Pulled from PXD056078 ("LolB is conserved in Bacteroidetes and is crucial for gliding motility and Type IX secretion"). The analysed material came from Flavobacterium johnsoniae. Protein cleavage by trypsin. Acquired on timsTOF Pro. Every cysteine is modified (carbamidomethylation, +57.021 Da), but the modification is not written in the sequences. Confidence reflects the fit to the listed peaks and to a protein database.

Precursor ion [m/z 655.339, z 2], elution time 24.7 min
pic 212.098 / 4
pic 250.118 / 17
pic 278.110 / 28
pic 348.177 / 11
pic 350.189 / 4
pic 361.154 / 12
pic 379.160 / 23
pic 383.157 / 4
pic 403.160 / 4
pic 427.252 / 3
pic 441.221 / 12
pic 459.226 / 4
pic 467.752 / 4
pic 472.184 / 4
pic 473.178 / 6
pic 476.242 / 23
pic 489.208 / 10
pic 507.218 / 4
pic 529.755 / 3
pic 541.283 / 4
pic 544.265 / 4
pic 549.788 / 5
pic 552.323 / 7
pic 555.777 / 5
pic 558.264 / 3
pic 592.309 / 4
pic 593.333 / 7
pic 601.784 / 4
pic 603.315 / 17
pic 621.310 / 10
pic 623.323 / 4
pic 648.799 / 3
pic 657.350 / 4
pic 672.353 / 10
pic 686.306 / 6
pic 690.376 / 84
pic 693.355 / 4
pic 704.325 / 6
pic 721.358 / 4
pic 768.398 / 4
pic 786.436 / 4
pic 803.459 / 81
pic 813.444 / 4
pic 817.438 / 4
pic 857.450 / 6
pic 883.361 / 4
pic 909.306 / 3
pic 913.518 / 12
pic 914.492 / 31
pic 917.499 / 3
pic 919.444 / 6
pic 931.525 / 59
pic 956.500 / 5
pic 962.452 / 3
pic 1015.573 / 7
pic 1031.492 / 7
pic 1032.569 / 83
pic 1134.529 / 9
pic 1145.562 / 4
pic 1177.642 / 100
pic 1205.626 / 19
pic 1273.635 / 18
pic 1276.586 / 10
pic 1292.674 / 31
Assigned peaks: a2 250.118; b2 278.110; b3-H2O 361.154; b3 379.160; y4-NH3 459.226; y4 476.242; b4-H2O 489.208; b4 507.218; y6 690.376; a6 693.355; b6-NH3 704.325; b6 721.358; y7-NH3 786.436; y7 803.459; y8-H2O 913.518; y8-NH3 914.492; y8 931.525; y9 1032.569; b10-H2O 1145.562; y10-H2O 1177.642
Call: NYTQLTLQNSK (prob. 99%)
Modifications: none
Elemental formula: C56H92N16O20
Calculated monoisotopic mass: 1308.6674 Da
Cleavages seen: 6 of 10
From protein: DNA topoisomerase 1 (topA, A0A1M5FPT6)
Residues: 494-504